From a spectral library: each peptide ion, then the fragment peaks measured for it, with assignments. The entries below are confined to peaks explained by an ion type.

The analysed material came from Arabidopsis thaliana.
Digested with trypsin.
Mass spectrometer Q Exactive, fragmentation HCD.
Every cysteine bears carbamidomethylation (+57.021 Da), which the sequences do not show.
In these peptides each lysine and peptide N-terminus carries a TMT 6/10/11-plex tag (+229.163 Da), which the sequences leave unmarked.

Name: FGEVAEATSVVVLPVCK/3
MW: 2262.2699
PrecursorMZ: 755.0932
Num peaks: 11
120.080 12 immonium F
230.169 84 intact tag
376.274 47 y1
536.306 14 y2
662.365 9 b4
701.430 42 y11(2+)
732.423 26 y4
733.422 37 b5
845.520 10 y5
851.010 100 y14(2+)
862.447 11 b6
Estimated confidence: 0.99

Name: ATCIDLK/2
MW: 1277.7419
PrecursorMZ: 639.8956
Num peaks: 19
230.174 100 intact tag
273.218 19 a1
301.214 22 b1
374.266 3 a2
376.283 40 y1
402.263 11 b2
489.369 54 y2
534.302 8 a3
562.295 19 b3
563.307 3 b3 isotope
604.401 19 y3
630.881 7 precursor-18(2+)
647.390 8 a4
675.382 8 b4
717.484 6 y4
790.410 58 b5
877.518 8 y5
903.502 7 b6
978.568 15 y6
Estimated confidence: 0.90

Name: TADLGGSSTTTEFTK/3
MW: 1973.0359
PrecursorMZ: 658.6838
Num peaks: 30
120.080 24 immonium F
185.091 42 int TT-18
203.101 13 int TT
213.086 4 int TE-18
230.169 45 intact tag
231.093 10 int TE
249.124 4 int FT
331.217 7 b1
376.274 75 y1
459.315 6 y2-18
477.321 100 y2
517.279 87 b3
606.382 10 y3-18
624.389 96 y3
630.362 38 b4
687.384 40 b5
735.422 14 y4-18
744.405 64 b6
753.430 42 y4
803.443 17 a7
813.427 20 b7-18
831.439 47 b7
854.478 26 y5
890.473 8 a8
900.456 27 b8-18
918.467 25 b8
955.518 10 y6
1001.505 13 b9-18
1019.519 7 b9
1102.555 8 b10-18
Estimated confidence: 0.99